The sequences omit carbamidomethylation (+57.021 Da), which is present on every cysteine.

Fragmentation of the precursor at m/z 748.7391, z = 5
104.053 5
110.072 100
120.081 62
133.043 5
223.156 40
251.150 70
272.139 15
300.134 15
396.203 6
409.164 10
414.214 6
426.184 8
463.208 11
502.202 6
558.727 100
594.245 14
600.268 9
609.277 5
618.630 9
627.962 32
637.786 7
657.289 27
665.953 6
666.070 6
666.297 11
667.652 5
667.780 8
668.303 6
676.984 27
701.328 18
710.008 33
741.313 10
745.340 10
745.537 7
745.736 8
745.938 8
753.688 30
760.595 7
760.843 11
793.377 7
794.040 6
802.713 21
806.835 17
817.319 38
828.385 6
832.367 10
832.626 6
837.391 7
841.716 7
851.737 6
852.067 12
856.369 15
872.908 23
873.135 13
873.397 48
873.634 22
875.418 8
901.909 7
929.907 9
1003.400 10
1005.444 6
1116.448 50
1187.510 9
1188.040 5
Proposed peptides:
1. HLYTADMFTHGIQSAAHFVMFFAP[Oxidation]WCGHCQR: 0.75
2. HLYTADMFTHGIQSAAHFVMFFAPW[Oxidation]CGHCQR: 0.25
Localization is not certain.
Source protein: Thioredoxin domain-containing protein 5 (Txndc5, Q91W90) | Species: Mus musculus | Neutral mass: 3738.659 Da
Labelled peaks (first sequence): 463.208: y3; 600.268: y4; 657.289: y5; 817.319: y6; 409.164: y6++; 1003.400: y7; 502.202: y7++; 1116.448: y8; 558.727: y8++; 594.245: y9++; 667.780: y10++; 741.313: y11++; 806.835: y12++; 856.369: y13++; 929.907: y14++; 665.953: y15+++; 841.716: y21+++; 251.150: b2; 414.214: b3; 701.328: b6; 832.367: b7; 609.277: b10++; 637.786: b11++; 837.391: b15++; 872.908: b16++; 627.962: b17+++; 676.984: b18+++; 710.008: b19+++; 753.688: b20+++; 802.713: b21+++; 851.737: b22+++; 875.418: b23+++; 396.203: b3-H2O; 828.385: b15-H2O++; 223.156: a2; 745.340: precursor-NH3^5; 272.139: internal P[Oxidation]W-CO; 300.134: internal P[Oxidation]W; 426.184: internal MFF; 104.053: Imm-M; 110.072: Imm-H; 120.081: Imm-F; 133.043: Imm-C(cam); 745.537: precursor-NH3^5 iso1; 745.736: precursor-NH3^5 iso2; 745.938: precursor-NH3^5 iso3; 852.067: b22+++ iso1

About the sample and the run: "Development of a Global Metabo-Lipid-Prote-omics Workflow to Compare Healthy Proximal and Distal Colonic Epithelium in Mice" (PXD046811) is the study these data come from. The biological source of the sample is Mus musculus. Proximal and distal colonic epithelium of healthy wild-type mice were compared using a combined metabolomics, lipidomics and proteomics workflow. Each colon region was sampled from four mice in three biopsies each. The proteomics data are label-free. Conditions of this sample: genotype: wild type; health: healthy. Digest: trypsin. The instrument was Q Exactive HF-X, and the fragmentation method was HCD.